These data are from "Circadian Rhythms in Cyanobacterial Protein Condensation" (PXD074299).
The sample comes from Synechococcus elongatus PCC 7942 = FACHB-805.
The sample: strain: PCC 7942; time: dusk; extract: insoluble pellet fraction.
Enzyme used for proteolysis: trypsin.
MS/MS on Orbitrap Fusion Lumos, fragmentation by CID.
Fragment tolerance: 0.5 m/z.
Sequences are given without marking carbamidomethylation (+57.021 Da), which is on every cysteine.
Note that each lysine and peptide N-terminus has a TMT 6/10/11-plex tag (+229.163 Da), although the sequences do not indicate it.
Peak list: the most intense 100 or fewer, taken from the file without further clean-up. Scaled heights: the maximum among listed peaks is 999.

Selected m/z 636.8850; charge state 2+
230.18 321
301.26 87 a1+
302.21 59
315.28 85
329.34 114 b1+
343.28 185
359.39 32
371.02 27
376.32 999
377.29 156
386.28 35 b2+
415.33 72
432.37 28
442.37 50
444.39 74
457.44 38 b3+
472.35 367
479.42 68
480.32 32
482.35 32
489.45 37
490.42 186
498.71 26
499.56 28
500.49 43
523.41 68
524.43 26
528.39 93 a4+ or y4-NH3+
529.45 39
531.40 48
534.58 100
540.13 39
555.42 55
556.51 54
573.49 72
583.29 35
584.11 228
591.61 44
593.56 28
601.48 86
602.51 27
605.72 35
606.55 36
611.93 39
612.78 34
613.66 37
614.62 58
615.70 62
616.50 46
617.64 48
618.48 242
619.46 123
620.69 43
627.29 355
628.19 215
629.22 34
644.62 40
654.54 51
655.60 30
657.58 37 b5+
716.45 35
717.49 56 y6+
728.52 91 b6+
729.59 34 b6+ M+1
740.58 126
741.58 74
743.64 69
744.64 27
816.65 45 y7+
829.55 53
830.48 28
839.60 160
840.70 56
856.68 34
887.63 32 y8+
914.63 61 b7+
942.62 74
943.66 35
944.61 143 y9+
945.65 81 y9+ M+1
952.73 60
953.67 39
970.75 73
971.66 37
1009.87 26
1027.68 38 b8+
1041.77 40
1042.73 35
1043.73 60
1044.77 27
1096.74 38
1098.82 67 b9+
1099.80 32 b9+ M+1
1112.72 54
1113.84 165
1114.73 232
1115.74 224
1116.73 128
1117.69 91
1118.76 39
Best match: VGAVTAWIAR
ID confidence: 0.99
Modifications: only the fixed ones; Elemental formula: C56[13C]4H98N15[15N]O14; Mass error: +0.1 ppm; Matched intensity: 13%; Precursor neutral mass: 1271.755 Da; Order taken from the database: none